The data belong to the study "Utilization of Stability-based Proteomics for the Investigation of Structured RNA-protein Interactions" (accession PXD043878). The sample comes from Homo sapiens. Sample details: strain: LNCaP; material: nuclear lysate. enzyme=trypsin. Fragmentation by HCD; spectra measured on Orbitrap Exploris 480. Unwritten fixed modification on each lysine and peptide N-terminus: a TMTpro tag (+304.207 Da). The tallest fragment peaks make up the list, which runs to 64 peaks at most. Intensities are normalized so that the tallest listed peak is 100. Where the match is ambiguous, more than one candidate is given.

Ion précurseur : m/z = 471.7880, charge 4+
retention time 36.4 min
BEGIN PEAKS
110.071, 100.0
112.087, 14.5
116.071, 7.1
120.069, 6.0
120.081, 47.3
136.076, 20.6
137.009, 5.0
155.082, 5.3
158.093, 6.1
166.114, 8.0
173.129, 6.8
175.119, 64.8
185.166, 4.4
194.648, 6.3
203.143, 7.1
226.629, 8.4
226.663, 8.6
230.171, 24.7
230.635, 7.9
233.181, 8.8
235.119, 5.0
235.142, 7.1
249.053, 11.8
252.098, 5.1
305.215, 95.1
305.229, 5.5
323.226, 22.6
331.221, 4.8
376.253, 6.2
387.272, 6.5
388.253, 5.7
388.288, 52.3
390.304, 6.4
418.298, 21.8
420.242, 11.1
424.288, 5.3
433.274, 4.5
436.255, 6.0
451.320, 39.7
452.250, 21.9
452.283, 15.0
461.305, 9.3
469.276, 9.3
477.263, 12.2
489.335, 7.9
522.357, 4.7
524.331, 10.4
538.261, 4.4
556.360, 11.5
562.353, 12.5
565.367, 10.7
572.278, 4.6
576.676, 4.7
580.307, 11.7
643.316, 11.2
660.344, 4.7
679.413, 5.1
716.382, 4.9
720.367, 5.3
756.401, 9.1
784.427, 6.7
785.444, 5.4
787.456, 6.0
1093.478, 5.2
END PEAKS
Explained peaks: {"175.119": "y1", "331.221": "y2", "166.114": "y2++", "230.635": "y3++", "660.344": "y5", "452.283": "b1", "565.367": "b2", "679.413": "b3", "556.360": "b4++", "158.093": "y1-NH3", "572.278": "y4-NH3", "643.316": "y5-NH3", "756.401": "y6-NH3", "424.288": "a1", "112.087": "Imm-R-NH3", "120.081": "Imm-F", "305.215": "intact tag"}
Candidates: {"FLNKLAEERR": "99%"}
Modified residues: only the fixed ones
Calculated mass: 1883.1238 Da
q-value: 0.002
From protein: Matrin-3 (MATR3, P43243)
Protein's organism: Homo sapiens
Stretches of unproven order: A6-E7